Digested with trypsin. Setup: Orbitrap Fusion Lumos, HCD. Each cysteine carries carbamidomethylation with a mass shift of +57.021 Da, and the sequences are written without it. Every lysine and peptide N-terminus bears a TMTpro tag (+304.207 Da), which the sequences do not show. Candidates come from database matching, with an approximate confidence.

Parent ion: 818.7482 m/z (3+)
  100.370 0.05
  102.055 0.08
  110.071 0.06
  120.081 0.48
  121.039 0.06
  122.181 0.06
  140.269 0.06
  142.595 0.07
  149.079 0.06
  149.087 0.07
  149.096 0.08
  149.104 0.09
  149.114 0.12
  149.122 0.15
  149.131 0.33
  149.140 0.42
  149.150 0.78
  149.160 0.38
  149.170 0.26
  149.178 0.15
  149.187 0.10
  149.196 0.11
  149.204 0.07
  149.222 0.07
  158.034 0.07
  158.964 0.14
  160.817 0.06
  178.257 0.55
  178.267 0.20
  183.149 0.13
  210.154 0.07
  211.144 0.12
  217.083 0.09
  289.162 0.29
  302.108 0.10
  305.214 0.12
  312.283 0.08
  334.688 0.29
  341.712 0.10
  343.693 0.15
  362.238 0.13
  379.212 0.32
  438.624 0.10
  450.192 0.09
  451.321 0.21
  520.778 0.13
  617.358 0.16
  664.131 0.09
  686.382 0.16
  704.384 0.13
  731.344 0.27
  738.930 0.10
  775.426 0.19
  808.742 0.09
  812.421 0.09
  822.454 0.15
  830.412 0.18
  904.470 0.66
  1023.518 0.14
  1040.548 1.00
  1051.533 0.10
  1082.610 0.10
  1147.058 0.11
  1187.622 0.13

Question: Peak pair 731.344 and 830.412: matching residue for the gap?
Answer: Gap 99.068: valine (V), residue mass 99.068.

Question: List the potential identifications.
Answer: GPGTSAEFSEFPLVNVNDNR
Probability correct: 99%
Other contenders: none found

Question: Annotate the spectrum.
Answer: {"y(2)": 289.162, "y(6)": 731.344, "y(7)": 830.412, "y(9)": 1040.548, "y(9)^2+": 520.778, "y(10)": 1187.622, "b(1)": 362.238, "b(4)": 617.358, "b(5)": 704.384, "b(6)": 775.426, "b(7)": 904.470, "b(8)": 1051.533, "y(9)-17": 1023.518, "b(5)-18": 686.382, "immonium E": 102.055, "immonium F": 120.081, "tag ion": 305.214}